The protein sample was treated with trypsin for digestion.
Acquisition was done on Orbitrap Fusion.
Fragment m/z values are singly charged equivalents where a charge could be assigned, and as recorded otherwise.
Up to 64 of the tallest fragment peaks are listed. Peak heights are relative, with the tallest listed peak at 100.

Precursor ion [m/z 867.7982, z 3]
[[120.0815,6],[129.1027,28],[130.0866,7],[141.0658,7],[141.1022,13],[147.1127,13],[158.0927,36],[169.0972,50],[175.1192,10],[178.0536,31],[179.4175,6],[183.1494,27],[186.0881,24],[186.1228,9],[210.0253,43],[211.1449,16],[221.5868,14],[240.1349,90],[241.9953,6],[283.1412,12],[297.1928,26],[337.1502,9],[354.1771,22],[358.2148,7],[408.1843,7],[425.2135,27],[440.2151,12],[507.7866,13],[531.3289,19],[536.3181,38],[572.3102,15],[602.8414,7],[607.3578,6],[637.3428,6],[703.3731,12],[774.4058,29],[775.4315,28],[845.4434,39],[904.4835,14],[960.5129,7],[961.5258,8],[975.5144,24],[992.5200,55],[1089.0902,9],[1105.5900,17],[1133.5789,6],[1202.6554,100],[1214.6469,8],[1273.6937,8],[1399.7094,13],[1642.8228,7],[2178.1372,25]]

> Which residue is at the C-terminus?
Lysine (K)

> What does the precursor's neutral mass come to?
Result 2600.373 Da; calc: (m/z − 1.00728) × 3.

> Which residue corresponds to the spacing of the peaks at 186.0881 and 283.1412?
Here the gap is 97.0531, a match for proline (P) with its residue mass of 97.0528.

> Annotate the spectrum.
147.11 -> y1 +K; 531.33 -> y4 +RVE; 703.37 -> y6 +GD; 774.41 -> y7 +A; 845.44 -> y8 +A; 992.52 -> y9 +F; 1105.59 -> y10 +I; 1202.66 -> y11 +P; 1273.69 -> y12 +A; 637.34 -> y12^2; 1089.09 -> y22^2; 186.09 -> b2 +NA; 283.14 -> b3 +P; 354.18 -> b4 +A; 425.21 -> b5 +A; 960.51 -> b11; 1399.71 -> b16; 129.10 -> y1-18; 130.09 -> y1-17; 337.15 -> b4-17; 408.18 -> b5-17; 158.09 -> a2; 141.10 -> AP-28 internal; 169.10 -> AP internal; 183.15 -> PI-28 internal; 211.14 -> PI internal; 240.13 -> APA internal; 297.19 -> PAK internal; 358.21 -> PIF internal; 440.22 -> PAAEA internal; 536.32 -> PAAPAK internal; 120.08 -> immonium F

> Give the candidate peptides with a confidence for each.
NAPAAPAKPAAPAAEAPIFAAGDRVEK
Probability correct: 0.99
Other possibilities: none found

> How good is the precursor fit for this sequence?
Computed m/z 867.7976, giving +0.6 ppm error.